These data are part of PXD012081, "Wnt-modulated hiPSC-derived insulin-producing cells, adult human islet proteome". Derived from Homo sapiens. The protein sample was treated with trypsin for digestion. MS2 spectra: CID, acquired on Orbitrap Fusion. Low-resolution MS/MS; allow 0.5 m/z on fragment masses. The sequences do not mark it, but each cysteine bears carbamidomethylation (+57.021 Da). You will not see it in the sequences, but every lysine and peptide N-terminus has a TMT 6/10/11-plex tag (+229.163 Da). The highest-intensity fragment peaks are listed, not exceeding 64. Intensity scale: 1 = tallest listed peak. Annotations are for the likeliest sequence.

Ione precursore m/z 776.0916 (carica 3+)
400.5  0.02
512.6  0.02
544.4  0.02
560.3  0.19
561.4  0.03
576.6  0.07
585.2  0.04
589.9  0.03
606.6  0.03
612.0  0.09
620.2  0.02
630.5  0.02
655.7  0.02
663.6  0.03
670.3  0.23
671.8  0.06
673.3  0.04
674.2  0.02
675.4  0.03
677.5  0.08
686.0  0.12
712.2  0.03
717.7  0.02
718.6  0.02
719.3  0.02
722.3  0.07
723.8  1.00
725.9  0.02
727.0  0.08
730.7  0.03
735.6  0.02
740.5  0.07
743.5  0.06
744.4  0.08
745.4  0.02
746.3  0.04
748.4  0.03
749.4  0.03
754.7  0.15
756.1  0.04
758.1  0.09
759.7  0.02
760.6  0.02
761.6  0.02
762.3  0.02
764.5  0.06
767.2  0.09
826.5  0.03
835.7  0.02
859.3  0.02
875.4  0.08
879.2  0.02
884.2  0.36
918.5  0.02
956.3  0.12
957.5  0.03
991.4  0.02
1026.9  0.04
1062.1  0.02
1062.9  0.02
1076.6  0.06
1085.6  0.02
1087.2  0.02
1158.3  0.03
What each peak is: y5+ at 560.3, y6+ +D at 675.4, y7+ +A at 746.3, y9+ +PL at 956.3, y10++ +M at 544.4, y14++ at 764.5, b3+ +RRQ at 670.3, b9++ at 686.0, b12++ +PLA at 826.5, b13++ +D at 884.2, b16++ +SQA at 1026.9, b17++ +V at 1076.6, y5+ 13C at 561.4
Ranking:
* RRQEQIQAMPLADSQAVR (99%)
Calculated monoisotopic mass: 2325.2538 Da
Intensity explained: 31%
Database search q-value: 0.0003
Protein: Plectin (PLEC, Q15149)
Location: 1365-1382
Taxon: Homo sapiens
Neutral mass: 2325.253 Da
Stretches of unproven order: R1-Q3, Q5-A8, P10-L11, S14-A16